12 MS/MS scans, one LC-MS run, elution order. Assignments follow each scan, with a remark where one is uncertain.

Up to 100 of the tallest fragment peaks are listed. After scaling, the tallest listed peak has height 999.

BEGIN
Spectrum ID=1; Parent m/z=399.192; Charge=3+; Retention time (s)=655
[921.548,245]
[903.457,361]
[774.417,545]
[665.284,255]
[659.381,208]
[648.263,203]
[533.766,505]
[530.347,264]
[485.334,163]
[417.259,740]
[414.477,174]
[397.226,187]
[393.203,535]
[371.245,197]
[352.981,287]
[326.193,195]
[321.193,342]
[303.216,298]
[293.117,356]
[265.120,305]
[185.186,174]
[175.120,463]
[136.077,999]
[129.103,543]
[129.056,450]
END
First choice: unknown
Measured neutral mass: 1194.554 Da

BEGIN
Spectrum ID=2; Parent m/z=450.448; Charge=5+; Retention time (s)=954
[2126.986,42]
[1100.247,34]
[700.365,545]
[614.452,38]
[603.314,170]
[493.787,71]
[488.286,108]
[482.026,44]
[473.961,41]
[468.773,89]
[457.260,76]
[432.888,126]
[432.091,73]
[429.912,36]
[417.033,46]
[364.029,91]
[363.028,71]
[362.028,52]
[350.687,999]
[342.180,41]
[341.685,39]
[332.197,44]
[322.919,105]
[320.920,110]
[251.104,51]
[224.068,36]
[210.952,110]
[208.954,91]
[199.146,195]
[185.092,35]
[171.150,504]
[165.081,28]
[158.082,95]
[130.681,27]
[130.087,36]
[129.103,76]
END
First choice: not identified
Measured neutral mass: 2247.204 Da

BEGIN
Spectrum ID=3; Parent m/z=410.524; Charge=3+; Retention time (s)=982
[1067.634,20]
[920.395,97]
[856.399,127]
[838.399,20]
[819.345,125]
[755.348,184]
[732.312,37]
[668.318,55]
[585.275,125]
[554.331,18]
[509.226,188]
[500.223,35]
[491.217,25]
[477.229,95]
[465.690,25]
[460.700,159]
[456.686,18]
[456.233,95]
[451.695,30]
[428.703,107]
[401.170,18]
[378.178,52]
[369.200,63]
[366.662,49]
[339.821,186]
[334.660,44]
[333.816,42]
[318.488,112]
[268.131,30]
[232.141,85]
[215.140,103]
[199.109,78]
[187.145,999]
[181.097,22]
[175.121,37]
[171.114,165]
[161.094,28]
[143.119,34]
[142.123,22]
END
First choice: no peptide assigned
Measured neutral mass: 1228.550 Da
Part of the spectrum fits: TLPTSM[Oxidation]ESHGR (3+, m/z 411.20): y1 (175.121); b2 (215.140); y2 (232.141); y3 (369.200); y4 (456.233); y5 (585.275); y6 (732.312); y7 (819.345); y8 (920.395)

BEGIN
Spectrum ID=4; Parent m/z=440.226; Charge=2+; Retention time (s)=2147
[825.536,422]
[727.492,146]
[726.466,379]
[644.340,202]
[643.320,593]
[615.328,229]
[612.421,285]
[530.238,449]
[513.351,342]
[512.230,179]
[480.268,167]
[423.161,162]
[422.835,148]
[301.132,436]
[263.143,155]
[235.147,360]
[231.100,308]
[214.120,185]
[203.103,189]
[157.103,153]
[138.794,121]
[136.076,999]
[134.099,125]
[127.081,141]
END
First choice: not identified
Measured neutral mass: 878.437 Da

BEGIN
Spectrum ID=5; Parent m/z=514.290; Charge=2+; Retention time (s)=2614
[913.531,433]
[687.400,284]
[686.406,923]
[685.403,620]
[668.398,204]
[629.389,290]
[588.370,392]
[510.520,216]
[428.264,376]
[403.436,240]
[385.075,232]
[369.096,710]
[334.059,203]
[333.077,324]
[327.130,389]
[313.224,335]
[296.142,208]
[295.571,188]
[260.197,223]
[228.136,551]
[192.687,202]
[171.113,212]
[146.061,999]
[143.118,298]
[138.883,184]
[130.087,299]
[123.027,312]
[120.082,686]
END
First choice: none found
Measured neutral mass: 1026.565 Da

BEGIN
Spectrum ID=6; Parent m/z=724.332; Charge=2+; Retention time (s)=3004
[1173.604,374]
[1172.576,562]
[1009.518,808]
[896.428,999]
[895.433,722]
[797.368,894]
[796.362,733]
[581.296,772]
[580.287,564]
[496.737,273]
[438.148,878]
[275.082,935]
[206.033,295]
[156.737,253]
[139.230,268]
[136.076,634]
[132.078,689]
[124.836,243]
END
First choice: unidentified
Measured neutral mass: 1446.649 Da

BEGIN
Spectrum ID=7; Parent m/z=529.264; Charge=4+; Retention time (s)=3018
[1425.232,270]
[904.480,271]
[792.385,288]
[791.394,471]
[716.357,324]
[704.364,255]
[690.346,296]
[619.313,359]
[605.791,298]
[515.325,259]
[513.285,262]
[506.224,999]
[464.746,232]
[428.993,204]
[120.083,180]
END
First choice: SLRTEEIDEHLTAISERD - 90%
Bond coverage: 6 of 17
Measured neutral mass: 2113.027 Da
Residues whose order the peaks leave open: S1-E6, I7-H10, S15-D18
Fragment ions: y4 (506.224); y7 (791.394); y5 (619.313); b6 (716.357); b10++ (605.791); y6 (690.346); y8 (904.480)

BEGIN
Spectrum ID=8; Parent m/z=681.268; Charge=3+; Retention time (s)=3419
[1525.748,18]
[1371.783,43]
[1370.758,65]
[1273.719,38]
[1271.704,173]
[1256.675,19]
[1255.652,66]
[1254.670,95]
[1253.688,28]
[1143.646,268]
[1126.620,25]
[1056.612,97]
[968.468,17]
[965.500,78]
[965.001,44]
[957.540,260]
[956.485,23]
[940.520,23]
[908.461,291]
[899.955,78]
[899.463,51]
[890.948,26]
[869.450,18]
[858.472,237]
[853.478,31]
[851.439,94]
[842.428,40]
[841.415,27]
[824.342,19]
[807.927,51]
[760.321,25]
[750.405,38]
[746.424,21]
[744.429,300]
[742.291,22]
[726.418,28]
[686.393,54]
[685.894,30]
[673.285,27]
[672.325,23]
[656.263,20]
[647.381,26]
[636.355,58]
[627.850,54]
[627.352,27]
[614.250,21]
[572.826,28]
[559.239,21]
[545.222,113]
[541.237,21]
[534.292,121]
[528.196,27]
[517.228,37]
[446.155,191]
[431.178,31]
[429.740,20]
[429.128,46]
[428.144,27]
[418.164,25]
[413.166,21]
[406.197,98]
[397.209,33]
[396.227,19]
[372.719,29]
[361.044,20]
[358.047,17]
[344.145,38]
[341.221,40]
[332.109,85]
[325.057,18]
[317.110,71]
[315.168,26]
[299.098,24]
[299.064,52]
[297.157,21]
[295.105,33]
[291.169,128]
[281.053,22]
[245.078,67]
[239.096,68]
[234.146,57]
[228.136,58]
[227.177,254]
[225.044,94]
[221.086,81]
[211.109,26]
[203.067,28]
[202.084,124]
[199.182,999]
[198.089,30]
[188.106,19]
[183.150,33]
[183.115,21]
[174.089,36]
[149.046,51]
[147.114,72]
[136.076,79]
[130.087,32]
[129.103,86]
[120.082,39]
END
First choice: none found
Measured neutral mass: 2040.782 Da
Part of the spectrum fits: IINSDEVQSVVNPIKDGSK (3+, m/z 681.36): y1 (147.114); b2 (227.177); y2 (234.146); y3 (291.169); b3 (341.221); y5 (534.292); y7 (744.429); y8 (858.472); y9 (957.540); y10 (1056.612); y12 (1271.704); y13 (1370.758)

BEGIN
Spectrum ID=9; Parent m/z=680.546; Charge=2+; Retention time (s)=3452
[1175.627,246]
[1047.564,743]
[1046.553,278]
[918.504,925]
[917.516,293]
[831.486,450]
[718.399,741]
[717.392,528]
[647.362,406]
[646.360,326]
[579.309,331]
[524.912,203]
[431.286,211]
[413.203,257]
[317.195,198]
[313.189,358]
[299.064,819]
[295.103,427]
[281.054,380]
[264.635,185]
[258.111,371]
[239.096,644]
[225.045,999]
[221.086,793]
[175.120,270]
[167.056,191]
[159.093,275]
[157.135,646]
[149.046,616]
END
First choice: no peptide assigned
Measured neutral mass: 1359.077 Da

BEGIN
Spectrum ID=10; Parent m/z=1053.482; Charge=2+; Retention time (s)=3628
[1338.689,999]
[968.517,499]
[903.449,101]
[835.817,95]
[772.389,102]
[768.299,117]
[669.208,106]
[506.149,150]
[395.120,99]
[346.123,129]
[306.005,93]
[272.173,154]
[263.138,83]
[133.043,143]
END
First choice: VYC[Carbamidomethyl]C[Carbamidomethyl]GQPC[Carbamidomethyl]LPVGQSDLPR - 70%; VYC[Carbamidomethyl]C[Carbamidomethyl]GQPC[Carbamidomethyl]LPVGQSDIPR - 15%
Measured neutral mass: 2104.949 Da
Fragment ions, assuming the first: y12 (1338.689); y9 (968.517); y2 (272.173); int C[Carbamidomethyl]C[Carbamidomethyl]GQ (506.149); imm(C(cam)) (133.043); y7 (772.389); b2 (263.138)

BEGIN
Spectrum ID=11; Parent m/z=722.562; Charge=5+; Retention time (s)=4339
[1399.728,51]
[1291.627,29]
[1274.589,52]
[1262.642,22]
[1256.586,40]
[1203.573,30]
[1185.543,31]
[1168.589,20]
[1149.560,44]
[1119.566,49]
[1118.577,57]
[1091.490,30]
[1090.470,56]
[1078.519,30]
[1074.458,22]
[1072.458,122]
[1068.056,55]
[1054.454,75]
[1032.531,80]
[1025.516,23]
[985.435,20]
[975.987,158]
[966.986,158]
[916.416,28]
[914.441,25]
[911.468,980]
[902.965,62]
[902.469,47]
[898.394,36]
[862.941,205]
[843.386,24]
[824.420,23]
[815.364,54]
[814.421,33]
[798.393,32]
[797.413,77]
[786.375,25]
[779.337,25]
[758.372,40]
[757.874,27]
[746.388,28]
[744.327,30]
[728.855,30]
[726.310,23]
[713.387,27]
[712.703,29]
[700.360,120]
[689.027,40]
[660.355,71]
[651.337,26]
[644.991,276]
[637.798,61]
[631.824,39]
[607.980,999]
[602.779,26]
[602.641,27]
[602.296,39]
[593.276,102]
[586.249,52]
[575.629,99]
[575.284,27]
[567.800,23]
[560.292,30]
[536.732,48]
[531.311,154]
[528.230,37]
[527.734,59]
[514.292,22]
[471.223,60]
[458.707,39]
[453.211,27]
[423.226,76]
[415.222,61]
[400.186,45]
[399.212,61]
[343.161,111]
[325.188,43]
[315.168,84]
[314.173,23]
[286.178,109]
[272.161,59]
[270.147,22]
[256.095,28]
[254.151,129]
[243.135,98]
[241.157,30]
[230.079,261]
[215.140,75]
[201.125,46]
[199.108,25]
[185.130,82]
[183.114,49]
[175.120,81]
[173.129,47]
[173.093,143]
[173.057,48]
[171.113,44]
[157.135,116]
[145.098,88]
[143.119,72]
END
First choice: DGGLGADGTATSSLAVTAIEPPLDHLAGSHHEPMKR - 99%
Bond coverage: 28 of 35
Measured neutral mass: 3607.774 Da
Residues whose order the peaks leave open: D1-G2, G8-T9, G28-H30, P33-K35
Fragment ions: y16+++ (607.980); y16++ (911.468); b3 (230.079); y15++ (862.941); y17-H2O++ (966.986); y17++ (975.987); y4 (531.311); int TA (173.093); int SLA-H2O (254.151); b13-H2O (1072.458); y12++ (700.360); int LA-CO (157.135); b4 (343.161); int TAI (286.178); y15+++ (575.629); int IE (243.135); int TA-CO (145.098); a4 (315.168); int LA (185.130); y1 (175.120); y18++ (1032.531); y6 (797.413); int PPLD (423.226); int IE-CO (215.140); int GL-CO (143.119); y5 (660.355); y16-NH3++ (902.965); y6++ (399.212); int TAIE (415.222); b6 (471.223); int SLA (272.161); y20++ (1118.577); b13 (1090.470); y19++ (1068.056); b10 (815.364); b7 (586.249); b15 (1274.589); y12 (1399.728); int SL-H2O (183.114); b2 (173.057); int SL-CO (173.129); y16-H2O++ (902.469); int SL (201.125); b5 (400.186); int GL (171.113); y10 (1149.560); y13++ isotope (758.372); b15-H2O (1256.586); y11++ (631.824); b11-H2O (898.394); y14++ (814.421); b14-H2O (1185.543); b14 (1203.573); b9 (744.327); y9 (1078.519); b11 (916.416); b6-H2O (453.211); y13++ (757.874); y10++ (575.284); b9-H2O (726.310); int AIE (314.173); y4-NH3 (514.292); y11 (1262.642); b12-H2O (985.435)

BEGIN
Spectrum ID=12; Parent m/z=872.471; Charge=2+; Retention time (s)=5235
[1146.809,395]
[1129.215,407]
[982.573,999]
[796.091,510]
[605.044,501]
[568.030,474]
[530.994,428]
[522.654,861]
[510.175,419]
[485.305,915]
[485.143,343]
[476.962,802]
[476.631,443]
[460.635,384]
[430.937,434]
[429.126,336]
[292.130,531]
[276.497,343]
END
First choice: YQLELDPQLEALVGR - 40%
Measured neutral mass: 1742.927 Da
Fragment ions: y9 (982.573); b2 (292.130)

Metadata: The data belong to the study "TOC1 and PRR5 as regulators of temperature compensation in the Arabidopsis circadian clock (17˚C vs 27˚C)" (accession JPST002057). organism=Arabidopsis thaliana. The study asks how the Arabidopsis circadian clock keeps a near-24 h period across ambient temperatures, focusing on the clock repressors TOC1 and PRR5 and their temperature-dependent ubiquitination and degradation by the E3 ligase LKP2. Peptides were produced with trypsin as the protease. The peptide ions were fragmented by HCD; the mass spectrometer was Orbitrap Exploris 480.